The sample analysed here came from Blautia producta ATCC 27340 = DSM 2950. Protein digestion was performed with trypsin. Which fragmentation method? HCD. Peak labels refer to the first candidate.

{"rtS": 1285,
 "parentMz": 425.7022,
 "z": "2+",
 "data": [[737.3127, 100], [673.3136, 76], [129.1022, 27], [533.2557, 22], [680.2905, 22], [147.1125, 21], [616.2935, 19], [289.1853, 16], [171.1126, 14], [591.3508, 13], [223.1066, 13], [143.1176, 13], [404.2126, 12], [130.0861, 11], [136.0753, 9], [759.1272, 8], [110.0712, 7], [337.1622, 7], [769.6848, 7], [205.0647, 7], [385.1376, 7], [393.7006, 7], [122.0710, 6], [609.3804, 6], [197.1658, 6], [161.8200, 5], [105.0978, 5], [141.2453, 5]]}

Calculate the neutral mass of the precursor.
Neutral mass = 2 × (m/z − 1.00728) = 849.390 Da.

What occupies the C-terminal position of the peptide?
K (lysine).

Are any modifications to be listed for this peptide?
Yes: oxidation on M3.

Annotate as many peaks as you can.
[(147.1125, "y1+"), (289.1853, "y3+"), (404.2126, "y4+"), (533.2557, "y5+"), (680.2905, "y6+"), (737.3127, "y7+"), (171.1126, "b2+"), (129.1022, "y1-H2O+"), (130.0861, "y1-NH3+"), (616.2935, "y6-CH4SO+"), (673.3136, "y7-CH4SO+"), (143.1176, "a2+"), (393.7006, "precursor-CH4SO++"), (205.0647, "int. GM[+15.9949]")]

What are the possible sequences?
#1 LGM[+15.9949]EDAAK | 0.99